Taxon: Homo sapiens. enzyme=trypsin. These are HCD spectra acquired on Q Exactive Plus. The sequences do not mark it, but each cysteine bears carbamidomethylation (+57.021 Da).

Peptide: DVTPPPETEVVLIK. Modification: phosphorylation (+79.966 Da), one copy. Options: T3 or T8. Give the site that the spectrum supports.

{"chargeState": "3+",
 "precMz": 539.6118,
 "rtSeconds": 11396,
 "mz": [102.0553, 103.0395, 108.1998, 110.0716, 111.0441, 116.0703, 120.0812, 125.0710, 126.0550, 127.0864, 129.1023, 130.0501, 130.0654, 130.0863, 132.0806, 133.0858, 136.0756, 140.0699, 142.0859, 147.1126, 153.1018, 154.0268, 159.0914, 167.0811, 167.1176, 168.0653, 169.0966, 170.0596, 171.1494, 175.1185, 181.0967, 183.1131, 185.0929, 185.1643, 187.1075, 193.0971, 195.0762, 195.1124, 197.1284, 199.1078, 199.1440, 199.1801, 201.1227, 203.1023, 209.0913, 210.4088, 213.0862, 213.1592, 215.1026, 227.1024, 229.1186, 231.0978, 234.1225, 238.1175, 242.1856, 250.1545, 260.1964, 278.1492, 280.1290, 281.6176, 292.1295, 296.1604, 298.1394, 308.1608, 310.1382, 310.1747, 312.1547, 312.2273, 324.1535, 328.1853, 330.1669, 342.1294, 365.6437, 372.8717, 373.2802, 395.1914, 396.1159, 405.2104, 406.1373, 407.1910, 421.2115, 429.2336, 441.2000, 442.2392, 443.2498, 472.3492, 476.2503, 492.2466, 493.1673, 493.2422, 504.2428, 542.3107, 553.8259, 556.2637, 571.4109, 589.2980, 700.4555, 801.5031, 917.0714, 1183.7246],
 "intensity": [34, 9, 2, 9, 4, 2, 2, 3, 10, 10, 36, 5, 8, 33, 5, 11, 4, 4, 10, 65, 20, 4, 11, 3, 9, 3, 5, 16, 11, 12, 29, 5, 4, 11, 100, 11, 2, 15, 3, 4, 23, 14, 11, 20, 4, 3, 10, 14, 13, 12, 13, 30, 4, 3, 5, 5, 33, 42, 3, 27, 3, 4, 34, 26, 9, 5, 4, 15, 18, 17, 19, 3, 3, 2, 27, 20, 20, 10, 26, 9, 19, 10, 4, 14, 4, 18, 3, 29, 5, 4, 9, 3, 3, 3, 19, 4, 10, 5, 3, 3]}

T3, not T8, is consistent with b3 at 396.1159, b4 at 493.1673 and y7 at 801.5031. The position is T3, as in DVT[+79.9663]PPPETEVVLIK.

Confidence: 99%
Assignments: 187.1075 -> a2, 147.1126 -> y1, 129.1023 -> y1-H2O, 298.1394 -> b3-H3PO4, 102.0553 -> E immonium, 130.0863 -> y1-NH3, 260.1964 -> y2, 492.2466 -> b5-H3PO4, 373.2802 -> y3, 395.1914 -> b4-H3PO4, 396.1159 -> b3, 330.1669 -> int(TEV), 571.4109 -> y5, 472.3492 -> y4, 324.1535 -> int(PPE), 328.1853 -> int(EVV), 312.2273 -> int(VVL), 215.1026 -> b2, 700.4555 -> y6, 429.2336 -> int(TEVV), 493.1673 -> b4, 242.1856 -> y2-H2O, 801.5031 -> y7, 310.1747 -> int(EVV-H2O), 312.1547 -> int(TEV-H2O), 589.2980 -> b6-H3PO4, 553.8259 -> y10-H2O^2, 556.2637 -> int(PETEV)